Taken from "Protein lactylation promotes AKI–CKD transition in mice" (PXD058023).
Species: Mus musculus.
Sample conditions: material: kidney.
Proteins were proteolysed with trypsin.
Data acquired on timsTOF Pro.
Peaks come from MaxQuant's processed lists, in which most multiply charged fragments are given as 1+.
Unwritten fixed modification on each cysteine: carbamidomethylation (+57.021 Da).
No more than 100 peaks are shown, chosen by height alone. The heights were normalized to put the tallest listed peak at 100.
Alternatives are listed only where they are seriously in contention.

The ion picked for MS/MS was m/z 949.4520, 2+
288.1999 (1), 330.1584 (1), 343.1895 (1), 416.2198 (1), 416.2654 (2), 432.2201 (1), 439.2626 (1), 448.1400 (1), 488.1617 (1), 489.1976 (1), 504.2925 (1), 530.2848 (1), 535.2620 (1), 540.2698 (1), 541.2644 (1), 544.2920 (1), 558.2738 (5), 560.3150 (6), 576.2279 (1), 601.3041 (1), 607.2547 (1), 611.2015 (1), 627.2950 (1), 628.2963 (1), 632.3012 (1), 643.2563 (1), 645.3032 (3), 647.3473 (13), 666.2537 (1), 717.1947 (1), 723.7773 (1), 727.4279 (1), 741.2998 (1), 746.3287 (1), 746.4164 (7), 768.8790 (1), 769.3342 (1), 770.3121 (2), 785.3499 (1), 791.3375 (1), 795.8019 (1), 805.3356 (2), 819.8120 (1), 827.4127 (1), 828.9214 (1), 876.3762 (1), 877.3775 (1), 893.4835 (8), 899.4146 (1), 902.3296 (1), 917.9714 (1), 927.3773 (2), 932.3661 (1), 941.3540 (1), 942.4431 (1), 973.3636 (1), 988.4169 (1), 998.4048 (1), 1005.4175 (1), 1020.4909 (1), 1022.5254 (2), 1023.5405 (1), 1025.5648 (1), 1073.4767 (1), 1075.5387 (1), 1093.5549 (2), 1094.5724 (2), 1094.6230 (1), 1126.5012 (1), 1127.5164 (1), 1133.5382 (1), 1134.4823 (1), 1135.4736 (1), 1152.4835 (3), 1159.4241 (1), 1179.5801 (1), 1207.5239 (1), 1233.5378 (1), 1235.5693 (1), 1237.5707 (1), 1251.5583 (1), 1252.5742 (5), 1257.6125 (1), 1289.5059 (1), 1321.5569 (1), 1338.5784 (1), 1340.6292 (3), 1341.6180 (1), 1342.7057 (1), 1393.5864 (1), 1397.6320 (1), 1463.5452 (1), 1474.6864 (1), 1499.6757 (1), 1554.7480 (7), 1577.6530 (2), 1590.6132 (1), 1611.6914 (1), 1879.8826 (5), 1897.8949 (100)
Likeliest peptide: EDVK[hydroxyisobutyryl]SCAEFVSGSQLR
Estimated probability: 90%
Competing matches: -
Molecular formula: C79H128N22O30S
Cleavages seen: 12 of 15
From protein: ATP synthase peripheral stalk subunit d, mitochondrial (Atp5pd, Q9DCX2)
Residues: 96-111
Protein's organism: Mus musculus
Neutral mass: 1896.889 Da
Peak annotations: y2 = 288.20, y3 = 416.27, b4-H2O = 540.27, b4 = 558.27, y5 = 560.32, y11^2+ = 627.30, b5 = 645.30, y6 = 647.35, y7 = 746.42, y13-H2O^2+ = 768.88, b6 = 805.34, y14^2+ = 827.41, b7 = 876.38, b7 isotope = 877.38, y8 = 893.48, b8 = 1005.42, y9 = 1022.53, y10-H2O = 1075.54, y10 = 1093.55, b9-H2O = 1134.48, b9 = 1152.48, b10-H2O = 1233.54, y11-H2O = 1235.57, b10 = 1251.56, b11-NH3 = 1321.56, b11 = 1338.58, y12 = 1340.63, y13 = 1554.75, precursor = 1897.89